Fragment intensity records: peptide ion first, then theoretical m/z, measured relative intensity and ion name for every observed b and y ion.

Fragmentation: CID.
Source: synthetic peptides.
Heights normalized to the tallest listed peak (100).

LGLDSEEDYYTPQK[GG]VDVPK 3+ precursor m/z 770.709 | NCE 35
244.166	17 y2+
284.197	5 b3+
343.234	18 y3+
399.224	18 b4+
400.237	6 y6++
458.261	11 y4+
464.267	2 y7++
486.256	4 b5+
512.793	100 y8++
557.329	14 y5+
563.317	56 y9++
615.298	5 b6+
644.848	10 y10++
726.380	19 y11++
744.341	6 b7+
783.894	12 y12++
799.467	10 y6+
848.415	16 y13++
859.368	13 b8+
877.399	2 b14++
912.936	14 y14++
927.526	6 y7+
984.447	18 b16++
1013.966	49 y16++
1022.431	17 b9+
1024.579	74 y8+
1033.981	9 b17++
1070.508	42 y17++
1082.508	1 b18++
1099.018	70 y18++
1125.626	18 y9+
1185.495	17 b10+
1286.542	17 b11+
1288.690	8 y10+
1451.753	2 y11+

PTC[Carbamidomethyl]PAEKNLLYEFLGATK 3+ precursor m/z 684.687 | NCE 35
199.108	1 b2+
248.160	1 y2+
319.198	2 y3+
359.138	12 b3+
376.219	10 y4+
449.708	5 b8++
464.742	6 y8++
489.303	9 y5+
506.250	9 b9++
521.284	3 y9++
527.228	7 b5+
562.792	11 b10++
636.372	27 y6+
644.324	9 b11++
656.271	37 b6+
698.895	2 y12++
708.845	7 b12++
765.414	30 y7+
782.379	7 b13++
784.366	9 b7+
838.921	8 b14++
847.462	77 y15++
867.432	3 b15++
898.409	3 b8+
902.951	4 b16++
927.477	56 y16++
928.477	100 y8+
953.474	4 b17++
978.001	14 y17++
1011.493	4 b9+
1041.562	25 y9+
1124.577	6 b10+
1154.646	4 y10+
1268.688	2 y11+

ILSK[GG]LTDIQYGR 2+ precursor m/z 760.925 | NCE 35
227.175	2 b2+
232.140	4 y2+
314.207	2 b3+
385.742	3 b6++
395.204	30 y3+
443.256	21 b7++
483.256	6 y8++
499.798	2 b8++
523.262	42 y4+
556.345	15 b4+
563.827	2 b9++
604.325	21 y9++
636.346	42 y5+
645.359	6 b10++
647.841	100 y10++
669.429	39 b5+
704.383	60 y11++
751.373	34 y6+
770.477	6 b6+
852.421	77 y7+
885.504	25 b7+
965.505	59 y8+
998.588	25 b8+
1126.647	15 b9+
1207.643	7 y9+
1289.710	10 b10+
1294.675	13 y10+
1346.731	3 b11+